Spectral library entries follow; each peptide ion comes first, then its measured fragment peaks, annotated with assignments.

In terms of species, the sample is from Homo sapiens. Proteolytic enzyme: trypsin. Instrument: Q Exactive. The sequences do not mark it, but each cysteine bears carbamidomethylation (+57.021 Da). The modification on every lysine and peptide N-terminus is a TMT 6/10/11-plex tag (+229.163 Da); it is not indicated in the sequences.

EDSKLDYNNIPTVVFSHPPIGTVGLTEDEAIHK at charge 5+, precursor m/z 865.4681
110.071, 42 imm(H)
120.081, 5 imm(F)
181.097, 6 PT-H2O internal
183.149, 7
199.108, 5 PT internal
230.170, 31 tag ion
280.165, 5 PTV-H2O internal
298.176, 6 PTV internal
365.218, 4 PPIG internal
376.276, 44 y1
397.244, 6 PTVV internal
448.256, 5
459.768, 4 b4(2+)
466.266, 5 PPIGT internal
474.239, 8 b2
513.334, 27 y2
626.419, 10 y3
697.456, 10 y4
768.898, 8
825.438, 5
941.526, 6 y6
1070.568, 6 y7
1073.670, 4
1080.558, 7
1146.641, 39 b6
1171.620, 6 y8
1309.705, 9 b7
1341.725, 4 y10
1423.749, 20 b8
1509.797, 16 a9
1537.792, 100 b9
1622.882, 20 a10
1650.876, 49 b10
1830.966, 6 b12-H2O
1848.976, 9 b12
1906.049, 16 y16
1930.040, 6 b13-H2O
2047.120, 6 b14
2050.318, 46
2594.396, 27
Match probability: 99%

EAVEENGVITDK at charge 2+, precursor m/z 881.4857
173.143, 5
176.160, 10
178.244, 6
188.160, 9
229.166, 5
230.170, 100 tag ion
248.181, 5
331.218, 28 a1
359.213, 50 b1
376.276, 80 y1
402.256, 20 a2
429.196, 4 AVEE internal
430.250, 62 b2
491.303, 11 y2
501.325, 13 a3
529.320, 37 b3
592.351, 40 y3
630.369, 8 a4
658.362, 27 b4
705.436, 25 y4
759.410, 7 a5
787.404, 14 b5
804.506, 5 y5
808.922, 4
861.529, 14 y6
901.448, 18 b6
930.482, 4
958.471, 38 b7
975.574, 11 y7
1029.544, 16 a8
1040.514, 4 b8-NH3
1057.541, 24 b8
1104.614, 8 y8
1170.625, 9 b9
1233.664, 9 y9
1332.722, 5 y10
1386.702, 8 b11
1403.766, 5 y11
1604.835, 7
1743.957, 7
Match probability: 99%

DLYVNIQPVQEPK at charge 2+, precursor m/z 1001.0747
101.071, 4 imm(Q)
110.071, 4
169.134, 6
178.251, 34
186.153, 5
188.159, 4
190.701, 4
214.118, 5 VN internal
230.170, 52 tag ion
267.271, 4
273.212, 11
325.187, 16 QPV internal
345.197, 75 b1
376.276, 16 y1
430.286, 20 a2
454.229, 6 PVQE internal
458.281, 60 b2
472.327, 5
473.329, 100 y2
584.361, 9 y3-H2O
587.264, 4
593.350, 23 a3
602.372, 11 y3
620.354, 4
621.345, 82 b3
692.417, 16 a4
713.405, 9 y4-NH3
720.414, 39 b4
730.432, 9 y4
806.463, 9 a5
834.458, 70 b5
909.520, 4 y6-NH3
919.542, 9 a6
926.552, 21 y6
947.539, 16 b6
964.569, 5
984.020, 4
1037.581, 4 y7-NH3
1075.599, 8 b7
1248.237, 4
Match probability: 99%

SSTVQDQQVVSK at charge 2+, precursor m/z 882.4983
132.142, 5
173.150, 6
176.160, 7
178.249, 27
186.153, 6
188.160, 8
230.170, 100 tag ion
244.093, 4 QD internal
289.207, 5 a1
317.202, 14 b1
331.218, 9
359.213, 19
372.152, 4 QDQ internal
376.239, 8 a2
376.276, 25 y1
404.234, 11 b2
463.308, 22 y2
477.287, 13 a3
479.290, 5
487.271, 7 b3-H2O
505.282, 31 b3
523.344, 14
524.295, 7
562.376, 13 y3
576.356, 11 a4
604.351, 17 b4
656.303, 7
661.445, 9 y4
724.427, 10
727.436, 8
732.410, 10 b5
789.503, 5 y5
847.437, 34 b6
864.544, 4
917.560, 5 y6
975.496, 11 b7
992.526, 7
1075.559, 7 a8
1103.554, 16 b8
1202.621, 8 b9
Match probability: 99%

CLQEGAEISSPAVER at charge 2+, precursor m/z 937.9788
101.104, 4
101.779, 4
115.294, 5
136.944, 4
152.662, 5
165.294, 5
175.119, 21 y1
178.245, 100
184.562, 5
191.480, 5
202.422, 6
222.985, 6
230.170, 27 tag ion
258.107, 7 EGA internal
276.925, 7
284.678, 6
338.367, 7
362.206, 15 a1
390.201, 23 b1
426.645, 6
456.798, 7
475.286, 7 a2
503.285, 10 b2
817.411, 9 b5
858.463, 10 y8
888.451, 9 b6
1017.489, 20 b7
1040.758, 7
1115.581, 12 y11
Match probability: 99%

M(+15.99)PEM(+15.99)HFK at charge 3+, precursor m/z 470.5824
110.071, 87 imm(H)
111.073, 3 imm(H) 13C
120.081, 7 imm(F)
193.108, 6
221.103, 8
227.103, 5 PE internal
230.170, 42 tag ion
248.181, 4
257.140, 4 HF-CO internal
260.205, 6
273.213, 5
285.135, 4 HF internal
285.213, 7
313.208, 22
353.197, 3
357.201, 3
376.276, 66 y1
377.206, 24 b1
473.329, 5
511.308, 19
522.341, 4
523.344, 100 y2
538.302, 3
539.303, 50 b3-CH4SO
575.307, 6 a3
594.347, 6
603.302, 13 b3
622.340, 36
660.403, 33 y3
686.338, 13 b4-CH4SO
709.382, 4
726.414, 4
731.405, 14
743.440, 12 y4-CH4SO
759.399, 8
795.402, 6
926.492, 3
967.519, 3
1195.699, 4
1281.736, 12
Match probability: 99%